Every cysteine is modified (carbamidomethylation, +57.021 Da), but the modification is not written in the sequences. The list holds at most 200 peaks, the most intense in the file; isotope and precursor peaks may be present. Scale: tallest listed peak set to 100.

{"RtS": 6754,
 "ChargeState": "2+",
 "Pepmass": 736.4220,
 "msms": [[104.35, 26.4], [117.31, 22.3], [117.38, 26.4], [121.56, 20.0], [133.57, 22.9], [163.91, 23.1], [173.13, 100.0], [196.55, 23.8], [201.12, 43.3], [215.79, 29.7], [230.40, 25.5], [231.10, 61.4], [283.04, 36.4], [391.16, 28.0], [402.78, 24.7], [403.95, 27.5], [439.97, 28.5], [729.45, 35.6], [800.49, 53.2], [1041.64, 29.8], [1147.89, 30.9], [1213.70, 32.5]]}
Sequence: TVTELQAQLDLLK
Estimated confidence: 0.90
PTMs: none
Precursor error: +0.1 ppm
Matched intensity: 35%
Bond coverage: 4 of 12
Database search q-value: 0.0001
Source protein: Ribosome binding protein 1a (RRBP1, A0A671YV38)
Species: Sparus aurata
Ion assignments: 173.13 is a2+, 201.12 is b2+, 729.45 is y6+, 800.49 is y7+, 1041.64 is y9+

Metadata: Taxon: Sparus aurata. Recorded for this sample: material: liver; trial: overcrowding; time: 54 days. Cleaved with trypsin. The measurements were made on Q Exactive.